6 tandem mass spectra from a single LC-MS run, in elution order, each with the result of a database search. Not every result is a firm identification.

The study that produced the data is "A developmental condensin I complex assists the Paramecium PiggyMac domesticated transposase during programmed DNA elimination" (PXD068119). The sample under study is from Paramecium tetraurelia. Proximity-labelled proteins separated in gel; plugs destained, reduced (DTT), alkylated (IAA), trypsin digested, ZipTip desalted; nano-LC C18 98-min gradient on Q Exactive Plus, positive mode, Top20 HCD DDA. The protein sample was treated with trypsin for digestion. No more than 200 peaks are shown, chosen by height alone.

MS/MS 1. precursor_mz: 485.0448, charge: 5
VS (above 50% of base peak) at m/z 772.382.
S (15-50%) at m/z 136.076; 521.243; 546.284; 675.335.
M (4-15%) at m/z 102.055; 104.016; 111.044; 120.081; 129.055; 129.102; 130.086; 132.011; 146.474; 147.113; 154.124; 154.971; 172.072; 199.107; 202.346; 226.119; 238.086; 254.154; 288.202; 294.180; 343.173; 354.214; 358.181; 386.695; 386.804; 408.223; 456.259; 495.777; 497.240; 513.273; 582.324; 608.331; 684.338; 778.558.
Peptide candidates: unassigned

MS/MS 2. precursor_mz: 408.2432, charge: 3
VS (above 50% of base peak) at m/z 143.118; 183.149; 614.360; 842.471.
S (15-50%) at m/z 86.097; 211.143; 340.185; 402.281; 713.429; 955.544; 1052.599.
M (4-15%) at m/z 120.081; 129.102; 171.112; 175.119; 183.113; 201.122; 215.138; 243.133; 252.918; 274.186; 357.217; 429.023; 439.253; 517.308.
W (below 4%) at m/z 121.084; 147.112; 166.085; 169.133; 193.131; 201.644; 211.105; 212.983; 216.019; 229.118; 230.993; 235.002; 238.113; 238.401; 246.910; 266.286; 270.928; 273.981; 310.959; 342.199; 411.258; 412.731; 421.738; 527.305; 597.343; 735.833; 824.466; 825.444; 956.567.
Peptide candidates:
1) GIPIEVPDKVR | 99%
Explained intensity: 90%
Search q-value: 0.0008
Fragment assignments: imm L/I 86.097, a2 143.118, b2 171.112, y1 175.119, int IP-CO 183.149, y3-NH3 2+ 193.131, int EV-CO 201.122, y3 2+ 201.644, int EV-H2O 211.105, int IP 211.143, int IE-CO 215.138, int EV 229.118, int IE 243.133, y2 274.186, int PIE 340.185, int IEV 342.199, y6 2+ 357.217, y3 402.281, y7-H2O 2+ 412.731, y7 2+ 421.738, int PIEV 439.253, y4 517.308, y5 614.360, y6 713.429, y7-H2O 824.466, y7-NH3 825.444, y7 842.471, y8 955.544, y9 1052.599

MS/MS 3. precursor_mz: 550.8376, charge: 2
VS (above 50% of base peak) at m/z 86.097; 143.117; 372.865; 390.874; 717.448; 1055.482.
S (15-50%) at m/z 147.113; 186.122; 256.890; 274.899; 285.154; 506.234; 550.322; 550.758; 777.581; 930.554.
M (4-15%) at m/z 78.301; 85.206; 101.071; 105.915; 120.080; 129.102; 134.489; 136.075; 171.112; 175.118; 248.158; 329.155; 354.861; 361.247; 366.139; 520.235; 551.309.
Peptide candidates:
1) AVNVGSVIITK | 95%
Explained intensity: 39%
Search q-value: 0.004
Fragment assignments: imm L/I 86.097, y1-H2O 129.102, a2 143.117, y1 147.113, b2 171.112, y2 248.158, b3 285.154, y3 361.247, y7 717.448, y9 930.554

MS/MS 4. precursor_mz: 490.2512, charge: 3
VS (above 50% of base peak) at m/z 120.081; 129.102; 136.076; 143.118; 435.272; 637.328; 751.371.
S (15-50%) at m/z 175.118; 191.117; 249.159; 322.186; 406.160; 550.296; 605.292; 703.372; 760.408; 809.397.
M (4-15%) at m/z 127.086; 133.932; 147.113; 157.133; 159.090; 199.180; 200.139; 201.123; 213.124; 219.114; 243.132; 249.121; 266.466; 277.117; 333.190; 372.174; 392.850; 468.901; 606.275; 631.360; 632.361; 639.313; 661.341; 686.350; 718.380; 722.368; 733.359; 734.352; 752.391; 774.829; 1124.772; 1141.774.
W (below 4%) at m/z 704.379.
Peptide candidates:
1) AKFEELNSDLFR | 98%
Explained intensity: 52%
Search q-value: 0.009
Fragment assignments: imm F 120.081, y1 175.118, b2 200.139, int EL 243.132, int FE-CO 249.121, int FE 277.117, y2 322.186, int EEL 372.174, int FEE 406.160, y3 435.272, y4 550.296, b5 605.292, y5 637.328, b6 718.380, y6-H2O 733.359, y6-NH3 734.352, y6 751.371

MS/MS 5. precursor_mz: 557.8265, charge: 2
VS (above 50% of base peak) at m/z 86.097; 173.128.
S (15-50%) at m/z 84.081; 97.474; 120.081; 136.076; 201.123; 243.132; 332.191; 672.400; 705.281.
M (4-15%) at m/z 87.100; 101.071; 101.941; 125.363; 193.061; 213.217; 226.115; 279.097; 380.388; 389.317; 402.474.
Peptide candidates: no confident match

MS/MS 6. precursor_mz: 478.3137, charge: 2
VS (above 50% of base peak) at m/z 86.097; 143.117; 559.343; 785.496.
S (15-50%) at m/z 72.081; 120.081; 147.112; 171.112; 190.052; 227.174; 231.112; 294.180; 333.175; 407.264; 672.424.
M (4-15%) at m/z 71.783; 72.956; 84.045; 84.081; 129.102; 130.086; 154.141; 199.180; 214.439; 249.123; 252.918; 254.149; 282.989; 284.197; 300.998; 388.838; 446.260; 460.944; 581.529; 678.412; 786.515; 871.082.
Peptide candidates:
1) AVLILLGEK | 98%
Explained intensity: 56%
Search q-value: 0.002
Fragment assignments: imm V 72.081, imm E-H2O 84.045, imm K-NH3 84.081, imm L/I 86.097, y1-H2O 129.102, y1-NH3 130.086, a2 143.117, y1 147.112, b2 171.112, int LI-CO 199.180, int LI 227.174, b3 284.197, y3 333.175, y4 446.260, y5 559.343, y6 672.424